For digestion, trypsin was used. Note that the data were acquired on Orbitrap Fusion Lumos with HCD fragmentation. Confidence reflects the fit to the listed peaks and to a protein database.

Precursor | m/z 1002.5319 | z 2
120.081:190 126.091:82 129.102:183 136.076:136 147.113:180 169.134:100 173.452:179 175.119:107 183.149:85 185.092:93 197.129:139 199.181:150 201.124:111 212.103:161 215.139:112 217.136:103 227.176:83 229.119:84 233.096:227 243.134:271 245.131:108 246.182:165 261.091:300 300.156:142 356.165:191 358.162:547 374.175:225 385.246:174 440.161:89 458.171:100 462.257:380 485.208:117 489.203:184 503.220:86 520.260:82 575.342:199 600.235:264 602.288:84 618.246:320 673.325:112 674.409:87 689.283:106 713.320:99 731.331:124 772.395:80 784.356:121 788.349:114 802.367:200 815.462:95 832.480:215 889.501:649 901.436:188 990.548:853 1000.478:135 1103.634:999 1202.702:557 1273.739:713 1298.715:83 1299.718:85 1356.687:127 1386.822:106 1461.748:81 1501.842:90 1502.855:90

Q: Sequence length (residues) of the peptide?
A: A total of 19 residues.

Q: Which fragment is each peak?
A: 129.10 -> y1-H2O, 147.11 -> y1, 197.13 -> internal LT-H2O, 201.12 -> internal TV, 215.14 -> internal LT, 217.14 -> internal ML-CO, 229.12 -> internal DI, 233.10 -> a2, 243.13 -> internal LE, 245.13 -> internal ML, 246.18 -> y2, 261.09 -> b2, 300.16 -> internal DIA, 356.17 -> b3-H2O, 358.16 -> internal LED, 374.18 -> b3, 385.25 -> internal AVLT, 462.26 -> y4, 485.21 -> b4-H2O, 489.20 -> internal MLED, 503.22 -> b4, 575.34 -> y5, 600.24 -> b5-H2O, 618.25 -> b5, 674.41 -> y6, 713.32 -> b6-H2O, 731.33 -> b6, 784.36 -> b7-H2O, 802.37 -> b7, 832.48 -> y8, 889.50 -> y9, 901.44 -> b8, 990.55 -> y10, 1103.63 -> y11, 1202.70 -> y12, 1273.74 -> y13, 1386.82 -> y14, 1501.84 -> y15, 1502.86 -> y15 isotope

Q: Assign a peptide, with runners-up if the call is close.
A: EMLEDIAVLTGGTVISEVK (0.99)